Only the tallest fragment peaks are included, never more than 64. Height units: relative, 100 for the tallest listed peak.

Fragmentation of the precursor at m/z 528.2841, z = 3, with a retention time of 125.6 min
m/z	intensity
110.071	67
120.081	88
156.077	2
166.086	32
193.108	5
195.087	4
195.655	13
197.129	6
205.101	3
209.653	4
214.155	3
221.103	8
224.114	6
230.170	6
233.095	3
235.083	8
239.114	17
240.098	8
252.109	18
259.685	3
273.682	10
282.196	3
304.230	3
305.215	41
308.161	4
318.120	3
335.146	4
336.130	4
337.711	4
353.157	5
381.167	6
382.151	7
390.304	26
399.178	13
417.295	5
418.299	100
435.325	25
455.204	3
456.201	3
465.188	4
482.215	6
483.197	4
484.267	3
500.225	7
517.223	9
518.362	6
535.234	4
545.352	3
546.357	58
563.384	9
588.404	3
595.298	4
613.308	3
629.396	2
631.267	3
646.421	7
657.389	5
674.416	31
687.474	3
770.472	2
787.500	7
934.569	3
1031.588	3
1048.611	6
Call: [TMTpro]-LQQLFNHTMF [99%]
Modifications: a TMTpro tag on the N-terminus
Monoisotopic mass: 1581.8298 Da
Precursor error: +0.4 ppm
Explained intensity: 76%
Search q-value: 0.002
Observed mass: 1581.830 Da
Stretches of unproven order: H7-M9
Peak labels:
110.071	67	imm. H
120.081	88	imm. F
156.077	2	?
166.086	32	y1
193.108	5	?
195.087	4	?
195.655	13	?
197.129	6	?
205.101	3	int TM-CO
209.653	4	?
214.155	3	?
221.103	8	int HT-H2O
224.114	6	int NH-CO
230.170	6	?
233.095	3	int TM
235.083	8	?
239.114	17	int HT
240.098	8	?
252.109	18	int NH
259.685	3	?
273.682	10	?
282.196	3	?
304.230	3	?
305.215	41	tag ion
308.161	4	?
318.120	3	?
335.146	4	int NHT-H2O
336.130	4	?
337.711	4	?
353.157	5	int NHT
381.167	6	?
382.151	7	?
390.304	26	a1
399.178	13	int FNH
417.295	5	?
418.299	100	b1
435.325	25	?
455.204	3	?
456.201	3	?
465.188	4	?
482.215	6	?
483.197	4	?
484.267	3	?
500.225	7	int FNHT
517.223	9	y4-H2O
518.362	6	a2
535.234	4	y4
545.352	3	?
546.357	58	b2
563.384	9	?
588.404	3	?
595.298	4	?
613.308	3	?
629.396	2	?
631.267	3	y5-H2O
646.421	7	a3
657.389	5	b3-NH3
674.416	31	b3
687.474	3	?
770.472	2	b4-NH3
787.500	7	b4
934.569	3	b5
1031.588	3	b6-NH3
1048.611	6	b6

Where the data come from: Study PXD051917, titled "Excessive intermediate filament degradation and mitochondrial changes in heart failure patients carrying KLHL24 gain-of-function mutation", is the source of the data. Origin (species): Homo sapiens. Proteolytic enzyme: trypsin. MS/MS on Orbitrap Exploris 480, fragmentation by HCD.